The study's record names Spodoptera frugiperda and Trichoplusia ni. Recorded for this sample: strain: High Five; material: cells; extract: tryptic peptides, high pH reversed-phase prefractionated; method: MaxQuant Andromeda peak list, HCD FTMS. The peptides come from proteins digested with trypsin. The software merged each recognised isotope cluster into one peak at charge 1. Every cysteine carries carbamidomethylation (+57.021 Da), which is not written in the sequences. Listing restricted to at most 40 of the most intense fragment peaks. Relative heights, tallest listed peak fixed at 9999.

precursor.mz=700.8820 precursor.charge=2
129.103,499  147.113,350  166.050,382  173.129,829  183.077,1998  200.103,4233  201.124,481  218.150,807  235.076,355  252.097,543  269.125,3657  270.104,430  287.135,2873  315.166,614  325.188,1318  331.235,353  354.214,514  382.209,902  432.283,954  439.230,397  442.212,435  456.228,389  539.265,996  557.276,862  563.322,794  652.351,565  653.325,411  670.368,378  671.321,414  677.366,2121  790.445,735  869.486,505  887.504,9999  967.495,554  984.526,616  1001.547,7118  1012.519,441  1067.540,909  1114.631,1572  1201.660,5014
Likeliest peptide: AQSINPINMTIAK - 99%
Modifications: none; Precursor mass error: +0.1 ppm; Explained intensity: 86%; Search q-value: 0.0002; Organism: Trichoplusia ni; Precursor neutral mass: 1399.749 Da; Order taken from the database: A1-Q2
Fragment assignments:
- 147.113: y1 +K
- 218.150: y2 +A
- 331.235: y3 +I
- 432.283: y4 +T
- 563.322: y5 +M
- 677.366: y6 +N
- 790.445: y7 +I
- 887.504: y8 +P
- 1001.547: y9 +N
- 1114.631: y10 +I
- 1201.660: y11 +S
- 200.103: b2 +AQ
- 287.135: b3 +S
- 129.103: y1-H2O
- 201.124: y2-NH3
- 869.486: y8-H2O
- 984.526: y9-NH3
- 183.077: b2-NH3
- 269.125: b3-H2O
- 382.209: b4-H2O
- 315.166: int. SIN
- 325.188: int. INP
- 439.230: int. NPIN
- 456.228: int. PINM
- 557.276: int. PINMT